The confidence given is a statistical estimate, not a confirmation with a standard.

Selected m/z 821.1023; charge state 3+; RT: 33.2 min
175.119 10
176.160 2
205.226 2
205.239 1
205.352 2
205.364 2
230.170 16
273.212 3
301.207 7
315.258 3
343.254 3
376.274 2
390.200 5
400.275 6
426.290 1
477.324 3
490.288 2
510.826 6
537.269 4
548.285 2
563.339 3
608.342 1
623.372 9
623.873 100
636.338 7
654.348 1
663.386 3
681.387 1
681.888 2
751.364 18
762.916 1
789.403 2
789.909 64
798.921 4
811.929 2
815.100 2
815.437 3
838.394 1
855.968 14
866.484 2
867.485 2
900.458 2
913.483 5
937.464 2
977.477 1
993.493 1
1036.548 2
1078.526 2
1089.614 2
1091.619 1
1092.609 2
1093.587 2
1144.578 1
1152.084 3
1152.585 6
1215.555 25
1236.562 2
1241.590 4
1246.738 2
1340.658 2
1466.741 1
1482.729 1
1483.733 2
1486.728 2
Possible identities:
#1 [TMT6plex]-C[Carbamidomethyl]FVN[Deamidated]SVYDPEK[TMT6plex]GETK[TMT6plex]: very strong, 99%
Mods: a TMT 6/10/11-plex tag on the N-terminus, carbamidomethylation on C1, deamidation on N4, a TMT 6/10/11-plex tag on K11 and a TMT 6/10/11-plex tag on K15 | Formula: C101[13C]12H176N21[15N]3O34S | Error: +1.4 ppm | Share of listed intensity explained: 56% | Bond coverage: 12 of 14 | Measured neutral mass: 2460.285 Da
Explained peaks: 376.27 [y1], 477.32 [y2], 663.39 [y4], 510.83 [y5++], 1246.74 [y7], 623.87 [y7++], 681.39 [y8++], 762.92 [y9++], 855.97 [y11++], 913.48 [y12++], 1036.55 [y14++], 390.20 [b1], 537.27 [b2], 636.34 [b3], 751.36 [b4], 838.39 [b5], 937.46 [b6], 1215.56 [b8], 608.34 [a3], 815.10 [prec-H2O+++], 230.17 [whole tag], 681.89 [y8++ isotope], 815.44 [prec-H2O+++ isotope]

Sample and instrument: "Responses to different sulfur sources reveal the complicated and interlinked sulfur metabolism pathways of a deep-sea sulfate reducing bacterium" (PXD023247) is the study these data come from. The specimen is from Oceanidesulfovibrio marinus. Proteins were proteolysed with trypsin. The instrument was Q Exactive Plus, and the fragmentation method was HCD.